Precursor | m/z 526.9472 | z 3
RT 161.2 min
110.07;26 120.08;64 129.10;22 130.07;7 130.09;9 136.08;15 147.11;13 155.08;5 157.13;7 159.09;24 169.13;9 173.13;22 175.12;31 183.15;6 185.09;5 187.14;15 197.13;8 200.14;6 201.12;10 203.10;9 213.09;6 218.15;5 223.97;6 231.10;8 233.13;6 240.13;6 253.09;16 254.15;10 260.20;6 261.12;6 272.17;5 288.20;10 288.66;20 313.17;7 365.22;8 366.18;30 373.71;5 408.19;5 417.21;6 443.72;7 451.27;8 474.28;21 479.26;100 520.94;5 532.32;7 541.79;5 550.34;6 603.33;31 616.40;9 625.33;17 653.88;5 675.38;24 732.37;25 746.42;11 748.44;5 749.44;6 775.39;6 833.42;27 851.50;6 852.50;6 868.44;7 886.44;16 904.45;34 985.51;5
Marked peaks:
ion	m/z
y1	175.12
y2	288.20
y3	474.28
y4	603.33
y5	732.37
y6	833.42
y6^2+	417.21
y7	904.45
b2	253.09
b3	366.18
b4	479.26
b4^2+	240.13
b5^2+	288.66
b6	675.38
b7	746.42
b7^2+	373.71
y7-H2O	886.44
y7-H2O^2+	443.72
y8-H2O	985.51
y9-H2O^2+	541.79
a4	451.27
precursor-H2O^3+	520.94
int(PV-CO)	169.13
int(PV)	197.13
int(TE-CO)	203.10
int(TE-H2O)	213.09
int(TE)	231.10
immonium H	110.07
immonium W	159.09
Peptide: HDIIPVATEEWIR - 0.99
Chemical formula: C72H111N19O21; Precursor error: -0.3 ppm; Intensity explained: 60%; Protein: Protein stoned-B (stnB, Q24212); Residues: 966-978; Organism: Drosophila melanogaster; Stretches of unproven order: H1-D2

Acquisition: The sample is from Drosophila melanogaster. Recorded for this sample: strain: S2R+; material: cells; genotype: control knockdown (lacZ dsRNA). The proteins had been digested by trypsin. The peptide ions were fragmented by HCD; the mass spectrometer was Q Exactive Plus.